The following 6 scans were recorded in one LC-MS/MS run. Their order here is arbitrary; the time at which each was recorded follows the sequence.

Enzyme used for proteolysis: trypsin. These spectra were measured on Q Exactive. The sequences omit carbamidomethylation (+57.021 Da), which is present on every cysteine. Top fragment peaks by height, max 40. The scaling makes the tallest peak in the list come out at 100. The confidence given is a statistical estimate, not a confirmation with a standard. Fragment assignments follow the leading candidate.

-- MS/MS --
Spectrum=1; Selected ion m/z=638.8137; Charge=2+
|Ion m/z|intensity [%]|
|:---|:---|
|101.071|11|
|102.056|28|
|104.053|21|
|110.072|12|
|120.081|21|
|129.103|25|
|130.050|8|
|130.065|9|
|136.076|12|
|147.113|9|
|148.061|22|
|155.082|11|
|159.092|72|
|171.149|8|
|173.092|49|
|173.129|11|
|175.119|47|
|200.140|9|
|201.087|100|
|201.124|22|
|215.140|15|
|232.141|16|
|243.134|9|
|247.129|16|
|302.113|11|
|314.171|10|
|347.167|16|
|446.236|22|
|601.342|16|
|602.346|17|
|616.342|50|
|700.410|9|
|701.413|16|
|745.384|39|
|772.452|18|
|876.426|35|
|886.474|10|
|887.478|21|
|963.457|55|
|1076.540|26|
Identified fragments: 102.056 = immonium E | 104.053 = immonium M | 173.092 = a2 | 173.129 = internal-LS-28 | 175.119 = y1 | 201.087 = b2 | 201.124 = internal-LS | 215.140 = internal-EL-28 | 243.134 = internal-EL | 314.171 = b3 | 347.167 = y3 | 446.236 = y4 | 616.342 = y6 | 745.384 = y7 | 876.426 = y8 | 963.457 = y9 | 1076.540 = y10
Best match: AELSMEGIVGDR, probability 99%
tR = 66.8 min

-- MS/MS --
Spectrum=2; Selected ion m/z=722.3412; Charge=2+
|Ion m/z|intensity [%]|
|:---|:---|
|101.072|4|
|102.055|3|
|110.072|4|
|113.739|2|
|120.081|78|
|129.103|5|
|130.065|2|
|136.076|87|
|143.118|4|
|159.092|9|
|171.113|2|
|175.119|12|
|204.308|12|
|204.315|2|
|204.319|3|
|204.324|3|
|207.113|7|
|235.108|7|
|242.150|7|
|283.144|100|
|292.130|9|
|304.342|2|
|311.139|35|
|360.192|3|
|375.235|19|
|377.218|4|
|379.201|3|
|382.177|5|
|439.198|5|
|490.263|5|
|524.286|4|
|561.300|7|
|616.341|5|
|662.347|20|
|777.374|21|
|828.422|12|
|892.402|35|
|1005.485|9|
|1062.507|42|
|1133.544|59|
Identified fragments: 120.081 = immonium F | 136.076 = immonium Y | 143.118 = internal-GL-28 | 171.113 = internal-GL | 175.119 = y1 | 207.113 = internal-YA-28 | 235.108 = internal-YA | 242.150 = internal-AGL | 283.144 = a2 | 292.130 = internal-YAG | 311.139 = b2 | 375.235 = y3 | 382.177 = b3 | 439.198 = b4 | 490.263 = y4 | 561.300 = y5 | 662.347 = y6 | 777.374 = y7 | 892.402 = y8 | 1005.485 = y9 | 1062.507 = y10 | 1133.544 = y11
Best match: FYAGLDDTADSLR, probability 99%
tR = 65.0 min

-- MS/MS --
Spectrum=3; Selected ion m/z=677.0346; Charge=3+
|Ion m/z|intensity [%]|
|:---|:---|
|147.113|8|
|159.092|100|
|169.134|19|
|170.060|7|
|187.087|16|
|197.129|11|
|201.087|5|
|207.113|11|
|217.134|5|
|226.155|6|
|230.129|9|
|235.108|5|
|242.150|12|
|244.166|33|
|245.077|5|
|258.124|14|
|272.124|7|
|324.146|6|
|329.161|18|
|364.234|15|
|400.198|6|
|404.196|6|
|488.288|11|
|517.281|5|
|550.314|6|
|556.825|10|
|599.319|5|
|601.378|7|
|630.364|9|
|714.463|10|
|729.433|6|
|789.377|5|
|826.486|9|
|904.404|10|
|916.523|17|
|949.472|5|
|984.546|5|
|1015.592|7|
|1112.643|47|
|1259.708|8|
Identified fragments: 147.113 = y1 | 159.092 = immonium W | 169.134 = internal-PV-28 | 197.129 = internal-PV | 201.087 = internal-AE | 230.129 = internal-AW-28 | 242.150 = internal-AGL | 258.124 = internal-AW | 272.124 = internal-AEA | 329.161 = b3 | 400.198 = b4 | 556.825 = y10^2+ | 601.378 = y5 | 630.364 = y11^2+ | 714.463 = y6 | 916.523 = y8 | 1015.592 = y9 | 1112.643 = y10 | 1259.708 = y11
Best match: AAWAEAGLFPVSDLANLRK, probability 98%
tR = 90.6 min

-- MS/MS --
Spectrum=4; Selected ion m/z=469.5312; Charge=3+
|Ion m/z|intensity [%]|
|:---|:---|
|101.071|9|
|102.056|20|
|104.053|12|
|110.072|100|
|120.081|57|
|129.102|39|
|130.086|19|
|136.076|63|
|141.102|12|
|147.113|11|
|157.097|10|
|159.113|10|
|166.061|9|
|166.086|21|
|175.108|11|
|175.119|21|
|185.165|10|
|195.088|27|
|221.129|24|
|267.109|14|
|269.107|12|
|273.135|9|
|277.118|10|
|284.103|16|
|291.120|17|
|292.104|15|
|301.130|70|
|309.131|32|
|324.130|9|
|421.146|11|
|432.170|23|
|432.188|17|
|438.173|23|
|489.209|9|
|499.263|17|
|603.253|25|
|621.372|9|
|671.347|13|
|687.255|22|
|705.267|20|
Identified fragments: 102.056 = immonium E | 104.053 = immonium M | 110.072 = immonium H | 120.081 = immonium F | 136.076 = immonium Y | 166.086 = y1 | 195.088 = internal-GH | 267.109 = internal-HE | 269.107 = internal-HM | 273.135 = a2 | 277.118 = y2-18 | 301.130 = b2 | 309.131 = internal-NGH | 324.130 = internal-GHE | 432.170 = b3 | 432.188 = y3 | 438.173 = internal-NGHE | 489.209 = y4 | 603.253 = y5 | 687.255 = b6-18 | 705.267 = b6
Best match: YHMEGSVNGHEF, probability 99%
tR = 48.6 min

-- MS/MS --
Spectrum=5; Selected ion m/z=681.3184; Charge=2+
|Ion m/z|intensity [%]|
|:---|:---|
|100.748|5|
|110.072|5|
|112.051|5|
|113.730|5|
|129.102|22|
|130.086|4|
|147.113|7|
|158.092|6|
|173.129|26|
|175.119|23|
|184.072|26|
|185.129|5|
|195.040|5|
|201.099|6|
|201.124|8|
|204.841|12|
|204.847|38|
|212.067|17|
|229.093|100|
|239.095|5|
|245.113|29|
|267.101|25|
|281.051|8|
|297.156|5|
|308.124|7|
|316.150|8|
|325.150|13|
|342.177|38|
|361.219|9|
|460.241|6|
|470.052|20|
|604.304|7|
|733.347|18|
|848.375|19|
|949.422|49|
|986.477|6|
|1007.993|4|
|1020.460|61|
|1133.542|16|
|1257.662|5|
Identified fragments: 158.092 = y1-17 | 175.119 = y1 | 185.129 = internal-LA | 201.099 = a2 | 212.067 = b2-17 | 229.093 = b2 | 325.150 = b3-17 | 342.177 = b3 | 361.219 = y3 | 604.304 = y5 | 733.347 = y6 | 848.375 = y7 | 949.422 = y8 | 1020.460 = y9 | 1133.542 = y10
Best match: NNLATDEQDSVR, probability 99%
tR = 35.4 min

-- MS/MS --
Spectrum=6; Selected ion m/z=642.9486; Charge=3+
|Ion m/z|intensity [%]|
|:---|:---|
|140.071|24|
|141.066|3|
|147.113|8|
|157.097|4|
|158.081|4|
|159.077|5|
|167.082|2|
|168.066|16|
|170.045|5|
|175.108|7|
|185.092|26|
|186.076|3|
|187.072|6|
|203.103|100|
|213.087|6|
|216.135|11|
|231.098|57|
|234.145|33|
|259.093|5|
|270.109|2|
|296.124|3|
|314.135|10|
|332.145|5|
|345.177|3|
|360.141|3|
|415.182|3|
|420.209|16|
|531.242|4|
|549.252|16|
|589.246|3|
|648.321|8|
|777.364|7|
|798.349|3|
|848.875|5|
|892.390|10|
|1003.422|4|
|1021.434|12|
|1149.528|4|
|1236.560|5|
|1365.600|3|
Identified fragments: 147.113 = y1 | 159.077 = internal-EG-28 | 187.072 = internal-EG | 203.103 = a2 | 213.087 = b2-18 | 216.135 = y2-18 | 231.098 = b2 | 234.145 = y2 | 259.093 = internal-EE | 314.135 = b3-18 | 332.145 = b3 | 345.177 = y3-18 | 360.141 = internal-TEE | 415.182 = b4-18 | 420.209 = y4 | 531.242 = y5-18 | 549.252 = y5 | 648.321 = y6 | 777.364 = y7 | 798.349 = y14^2+ | 848.875 = y15^2+ | 892.390 = y8 | 1003.422 = y9-18 | 1021.434 = y9 | 1149.528 = y10 | 1236.560 = y11 | 1365.600 = y12
Best match: TETTEESKEDEVEGESK, probability 99%
tR = 28.2 min